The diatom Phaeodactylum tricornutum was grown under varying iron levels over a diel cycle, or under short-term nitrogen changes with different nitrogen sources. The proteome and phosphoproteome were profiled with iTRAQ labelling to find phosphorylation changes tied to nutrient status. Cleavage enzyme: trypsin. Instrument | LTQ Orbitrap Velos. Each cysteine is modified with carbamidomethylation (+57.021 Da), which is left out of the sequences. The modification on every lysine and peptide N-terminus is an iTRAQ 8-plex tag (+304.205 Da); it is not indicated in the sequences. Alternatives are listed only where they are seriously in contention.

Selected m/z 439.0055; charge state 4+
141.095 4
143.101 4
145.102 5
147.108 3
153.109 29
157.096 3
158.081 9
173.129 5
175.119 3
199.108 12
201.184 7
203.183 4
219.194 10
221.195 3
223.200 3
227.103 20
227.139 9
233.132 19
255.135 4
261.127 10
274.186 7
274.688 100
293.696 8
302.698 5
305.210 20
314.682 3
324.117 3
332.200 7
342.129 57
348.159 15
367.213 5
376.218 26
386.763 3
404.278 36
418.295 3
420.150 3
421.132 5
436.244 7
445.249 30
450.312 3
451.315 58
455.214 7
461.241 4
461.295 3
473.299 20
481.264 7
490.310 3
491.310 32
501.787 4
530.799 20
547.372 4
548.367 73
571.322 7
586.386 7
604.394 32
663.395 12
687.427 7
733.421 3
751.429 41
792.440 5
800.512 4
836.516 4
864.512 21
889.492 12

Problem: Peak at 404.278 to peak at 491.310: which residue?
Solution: The two peaks differ by 87.032; this matches serine (S), residue mass 87.032.

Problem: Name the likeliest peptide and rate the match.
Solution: VSIM(+15.99)LPQ(+0.98)DPK
Certainty: 0.99

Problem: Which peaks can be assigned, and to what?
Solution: y2 2+ 274.69; y2 548.37; y1 451.32; internal PQ(+0.98)D 342.13; b4 751.43; b1 404.28; b2 491.31; b3 604.39; y5 2+ 445.25; b5 864.51; b2-H2O 473.30; internal PQ(+0.98) 227.10; tag ion 305.21; internal IM(+15.99)-CO 233.13; internal SIM(+15.99) 348.16; y5 889.49; y3 663.40; internal PQ(+0.98)-CO 199.11; internal IM(+15.99) 261.13; b3-H2O 586.39; y3 2+ 332.20; internal LPQ(+0.98)D 455.21; y5-H2O 2+ 436.24; b4-CH4SO 687.43; y4 792.44; a5 836.52; b5-CH4SO 800.51; y6 2+ 501.79; internal SIM(+15.99)L 461.24; b4-H2O 733.42

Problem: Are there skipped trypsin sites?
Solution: No, none.

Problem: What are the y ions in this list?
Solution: y1, y2, y3, y4, y5 and y6.